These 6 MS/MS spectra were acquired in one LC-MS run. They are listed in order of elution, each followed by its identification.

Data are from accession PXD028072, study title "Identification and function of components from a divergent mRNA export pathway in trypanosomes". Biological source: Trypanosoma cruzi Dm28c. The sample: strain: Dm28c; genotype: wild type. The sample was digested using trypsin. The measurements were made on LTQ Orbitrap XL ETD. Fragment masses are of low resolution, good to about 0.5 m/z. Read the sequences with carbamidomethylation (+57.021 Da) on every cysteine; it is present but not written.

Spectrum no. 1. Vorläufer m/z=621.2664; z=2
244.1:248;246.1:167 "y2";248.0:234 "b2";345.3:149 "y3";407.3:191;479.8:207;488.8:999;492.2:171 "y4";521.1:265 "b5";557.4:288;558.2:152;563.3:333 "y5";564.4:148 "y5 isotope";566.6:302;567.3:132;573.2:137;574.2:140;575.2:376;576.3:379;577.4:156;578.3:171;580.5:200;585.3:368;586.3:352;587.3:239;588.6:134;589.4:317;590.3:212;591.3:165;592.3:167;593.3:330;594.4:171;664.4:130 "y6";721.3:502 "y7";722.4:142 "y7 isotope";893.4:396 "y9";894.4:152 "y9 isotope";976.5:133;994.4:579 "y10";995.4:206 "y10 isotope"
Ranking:
- SCTGDGTAM[Oxidation]VAR, probability 0.99

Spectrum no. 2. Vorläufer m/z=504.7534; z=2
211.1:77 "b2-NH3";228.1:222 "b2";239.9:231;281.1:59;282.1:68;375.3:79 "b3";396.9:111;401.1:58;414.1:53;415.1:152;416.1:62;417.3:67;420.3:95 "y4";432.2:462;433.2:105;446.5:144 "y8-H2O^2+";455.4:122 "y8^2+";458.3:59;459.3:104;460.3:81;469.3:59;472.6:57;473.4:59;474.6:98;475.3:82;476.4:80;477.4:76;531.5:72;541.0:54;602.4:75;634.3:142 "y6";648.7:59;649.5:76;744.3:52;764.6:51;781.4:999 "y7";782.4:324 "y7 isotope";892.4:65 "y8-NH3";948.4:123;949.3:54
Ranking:
- VQFDVSEGK, probability 0.99

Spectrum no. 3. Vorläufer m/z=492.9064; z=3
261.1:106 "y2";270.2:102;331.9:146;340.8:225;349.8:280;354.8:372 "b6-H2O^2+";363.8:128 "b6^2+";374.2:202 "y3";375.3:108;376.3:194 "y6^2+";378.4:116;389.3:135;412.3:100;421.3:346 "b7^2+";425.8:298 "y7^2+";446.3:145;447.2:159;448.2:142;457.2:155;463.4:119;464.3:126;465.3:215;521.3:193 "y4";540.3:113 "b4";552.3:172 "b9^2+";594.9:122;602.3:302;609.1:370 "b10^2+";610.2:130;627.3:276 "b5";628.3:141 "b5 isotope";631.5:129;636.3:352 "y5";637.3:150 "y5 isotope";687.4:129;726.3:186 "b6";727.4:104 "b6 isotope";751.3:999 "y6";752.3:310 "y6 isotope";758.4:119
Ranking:
- M[Oxidation]KYTSVDDFINK, probability 0.99

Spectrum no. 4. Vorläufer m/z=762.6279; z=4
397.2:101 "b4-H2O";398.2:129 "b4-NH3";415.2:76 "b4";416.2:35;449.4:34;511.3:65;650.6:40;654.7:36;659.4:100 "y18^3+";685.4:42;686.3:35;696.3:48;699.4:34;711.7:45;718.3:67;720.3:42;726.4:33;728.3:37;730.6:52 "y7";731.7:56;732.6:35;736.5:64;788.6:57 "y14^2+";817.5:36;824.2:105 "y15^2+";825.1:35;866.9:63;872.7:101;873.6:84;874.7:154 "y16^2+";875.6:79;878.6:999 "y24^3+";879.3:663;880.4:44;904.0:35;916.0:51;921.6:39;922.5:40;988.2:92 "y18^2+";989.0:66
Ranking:
- ATLEPSTCNVNLTASYLCQGHKVEAVGK, probability 0.90

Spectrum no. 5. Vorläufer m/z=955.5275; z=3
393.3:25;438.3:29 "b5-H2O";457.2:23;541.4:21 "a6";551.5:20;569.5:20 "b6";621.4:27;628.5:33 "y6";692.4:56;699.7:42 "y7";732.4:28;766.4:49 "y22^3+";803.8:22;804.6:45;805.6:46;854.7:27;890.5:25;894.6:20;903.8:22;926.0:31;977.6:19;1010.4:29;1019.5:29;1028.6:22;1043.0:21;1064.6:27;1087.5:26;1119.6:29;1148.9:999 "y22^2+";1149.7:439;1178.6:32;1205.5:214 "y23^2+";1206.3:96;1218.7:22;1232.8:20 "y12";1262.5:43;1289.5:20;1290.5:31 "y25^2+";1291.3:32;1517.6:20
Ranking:
- EGVGLLPYQEAGALYALGLIHAPVGVTR, probability 0.90

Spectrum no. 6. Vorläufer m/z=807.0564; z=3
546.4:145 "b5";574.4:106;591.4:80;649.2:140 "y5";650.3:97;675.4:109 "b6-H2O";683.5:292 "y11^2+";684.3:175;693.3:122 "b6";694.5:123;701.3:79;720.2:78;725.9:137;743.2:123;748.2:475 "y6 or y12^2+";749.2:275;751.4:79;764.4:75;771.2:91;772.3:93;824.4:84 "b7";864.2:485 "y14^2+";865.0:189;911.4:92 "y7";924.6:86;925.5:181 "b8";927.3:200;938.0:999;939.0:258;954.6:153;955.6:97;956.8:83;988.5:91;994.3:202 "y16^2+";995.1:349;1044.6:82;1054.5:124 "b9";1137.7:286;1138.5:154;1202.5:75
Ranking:
- GFEVLFMTEPIDEYVM[Oxidation]QQVK, probability 0.90